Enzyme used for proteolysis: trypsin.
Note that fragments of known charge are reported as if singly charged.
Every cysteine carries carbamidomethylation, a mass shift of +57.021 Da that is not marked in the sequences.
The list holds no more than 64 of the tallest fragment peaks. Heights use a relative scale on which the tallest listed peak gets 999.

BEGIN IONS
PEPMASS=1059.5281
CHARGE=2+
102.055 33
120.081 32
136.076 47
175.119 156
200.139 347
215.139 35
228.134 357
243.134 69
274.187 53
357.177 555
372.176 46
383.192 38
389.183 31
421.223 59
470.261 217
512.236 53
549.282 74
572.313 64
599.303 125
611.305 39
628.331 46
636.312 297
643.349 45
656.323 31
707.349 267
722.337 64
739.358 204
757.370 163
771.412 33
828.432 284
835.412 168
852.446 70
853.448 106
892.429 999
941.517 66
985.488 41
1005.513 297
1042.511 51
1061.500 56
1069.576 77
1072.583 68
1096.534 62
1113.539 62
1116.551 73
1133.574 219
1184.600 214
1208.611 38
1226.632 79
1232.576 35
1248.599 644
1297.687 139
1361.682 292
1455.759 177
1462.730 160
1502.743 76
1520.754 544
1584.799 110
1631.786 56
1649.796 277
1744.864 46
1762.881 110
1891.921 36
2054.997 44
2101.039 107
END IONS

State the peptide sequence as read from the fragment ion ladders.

The 2+ precursor ion, m/z 1059.5281, has neutral mass 2117.042 Da.

y ions in order from the C-terminus, measured from water plus a proton (19.018):
y1 175.119: +156.101 = R
y2 274.187: +99.068 = V
y3 421.223: +147.036 = M(+15.99)
y4 549.282: +128.059 = Q
y5 636.312: +87.030 = S
y6 707.349: +71.037 = A
y7 835.412: +128.063 = Q
y8 892.429: +57.017 = G
y9 1005.513: +113.084 = L/I
y10 1133.574: +128.061 = Q
y11 1248.599: +115.025 = D
y12 1361.682: +113.083 = L/I
y13 1462.730: +101.048 = T
How far from the last y ion to MH+? 655.32 = a gap (residues unknown)

b series read N-terminus first; origin at a proton (1.007):
b2 228.134: +227.127 = possibly A + R, or L/I + N, or Q + V
b3 357.177: +129.043 = E
b4 470.261: +113.084 = L/I
b5 599.303: +129.042 = E
b6 656.323: +57.020 = G
b7 757.370: +101.047 = T
b9 985.488: +228.118 = possibly D + L/I, or E + V
b10 1113.539: +128.051 = Q
b11 1226.632: +113.093 = L/I

Together the steps give {227.127}ELEGTLDQLGQASQM(+15.99)VR, with each open stretch written as its mass. L is written for L/I.

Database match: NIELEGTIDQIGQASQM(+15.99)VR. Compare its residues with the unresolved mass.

Gap 227.127 -> NI (227.127)
Calculated mass 2117.042 Da; observed 2117.042 Da.

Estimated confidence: almost certain, 99%
Annotated peaks: immonium E = 102.055 | y1 = 175.119 | a2 = 200.139 | int(TI) = 215.139 | b2 = 228.134 | int(IE) = 243.134 | y2 = 274.187 | b3 = 357.177 | int(ELE) = 372.176 | y3 = 421.223 | b4 = 470.261 | y4 = 549.282 | y5-CH4SO = 572.313 | b5 = 599.303 | a6 = 628.331 | y5 = 636.312 | y6-CH4SO = 643.349 | b6 = 656.323 | y6 = 707.349 | b7-H2O = 739.358 | b7 = 757.370 | y7-CH4SO = 771.412 | y8-CH4SO = 828.432 | y7 = 835.412 | b8-H2O = 852.446 | y8 = 892.429 | y9-CH4SO = 941.517 | b9 = 985.488 | y9 = 1005.513 | y10-CH4SO = 1069.576 | b10 = 1113.539 | y10-NH3 = 1116.551 | y10 = 1133.574 | y11-CH4SO = 1184.600 | b11-H2O = 1208.611 | b11 = 1226.632 | y11 = 1248.599 | y12-CH4SO = 1297.687 | y12 = 1361.682 | y14-CH4SO = 1455.759 | y13 = 1462.730 | y15-CH4SO = 1584.799 | y16-NH3 = 1744.864